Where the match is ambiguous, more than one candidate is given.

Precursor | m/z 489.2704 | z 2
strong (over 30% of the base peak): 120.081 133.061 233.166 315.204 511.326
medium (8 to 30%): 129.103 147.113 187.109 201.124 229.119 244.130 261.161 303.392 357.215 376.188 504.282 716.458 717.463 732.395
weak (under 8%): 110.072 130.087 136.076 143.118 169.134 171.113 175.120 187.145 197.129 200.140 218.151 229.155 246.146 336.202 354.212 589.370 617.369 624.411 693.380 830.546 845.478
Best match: KDIFIDLN
Reliability: confident
Explained intensity: 39%
Bond coverage: 6 of 7
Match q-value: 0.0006
Specificity: one end was not made by the enzyme
Peak identities: y1 at 133.061, y2 at 246.146, b2 at 244.130, b3 at 357.215, b4 at 504.282, b5 at 617.369, b6 at 732.395, b7 at 845.478, y2-NH3 at 229.119, a5 at 589.370, DIF internal at 376.188, F immonium at 120.081

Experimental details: This sample is of Drosophila melanogaster origin. The digesting enzyme was trypsin. The technique used to fragment the peptides was HCD.